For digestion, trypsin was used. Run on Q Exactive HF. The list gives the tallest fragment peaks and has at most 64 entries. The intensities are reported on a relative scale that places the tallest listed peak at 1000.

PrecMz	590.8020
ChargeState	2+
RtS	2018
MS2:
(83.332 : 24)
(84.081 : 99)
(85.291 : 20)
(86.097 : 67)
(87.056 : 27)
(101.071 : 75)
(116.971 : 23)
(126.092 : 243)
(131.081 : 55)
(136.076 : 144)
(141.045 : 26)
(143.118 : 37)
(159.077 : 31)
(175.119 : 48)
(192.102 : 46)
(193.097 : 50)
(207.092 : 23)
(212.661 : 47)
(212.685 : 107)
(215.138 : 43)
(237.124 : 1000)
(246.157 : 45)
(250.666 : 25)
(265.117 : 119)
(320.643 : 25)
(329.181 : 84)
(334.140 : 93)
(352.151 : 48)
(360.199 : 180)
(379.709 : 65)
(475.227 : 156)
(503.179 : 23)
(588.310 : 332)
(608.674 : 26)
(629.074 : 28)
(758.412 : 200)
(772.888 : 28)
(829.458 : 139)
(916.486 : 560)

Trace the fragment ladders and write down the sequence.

With a charge of 2+, the precursor at m/z 590.8020 amounts to 1179.589 Da as a neutral molecule.

From a start of water plus a proton (19.018), the y ions read from the C-terminal end:
y1 175.119: +156.101 = R
y2 246.157: +71.038 = A
y3 360.199: +114.042 = N
y4 475.227: +115.028 = D
y5 588.310: +113.083 = L/I
y 758.412: +170.102 = a gap consistent with A + V, or G + L/I
y 829.458: +71.046 = A
y 916.486: +87.028 = S
Taking the last y ion from MH+ leaves 264.11 = a gap consistent with T + Y

The b ions, taken from the N-terminus, build up from a proton (1.007):
b2 265.117: +264.110 = a gap consistent with T + Y
b3 352.151: +87.034 = S

From these steps alone: {264.110}SA{170.102}LDNAR. Read L as L or I.

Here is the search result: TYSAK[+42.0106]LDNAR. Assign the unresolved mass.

The gap of 264.110 is TY, calculated 264.111.
The gap of 170.102 is K[+42.0106], calculated 170.106.
The peptide's calculated mass is 1179.588 Da.

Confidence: near certain, 99%
Peaks accounted for:
ion	m/z
a2	237.12
y8	916.49
y5	588.31
imm K(ac)-17	126.09
y6	758.41
y3	360.20
y4	475.23
imm Y	136.08
y7	829.46
b2	265.12
b3-18	334.14
int. SAK[+42.0106]	329.18
imm L/I	86.10
y6(2+)	379.71
int. SA-28	131.08
y1	175.12
b3	352.15
y2	246.16
imm K(ac)	143.12
int. SA	159.08
imm N	87.06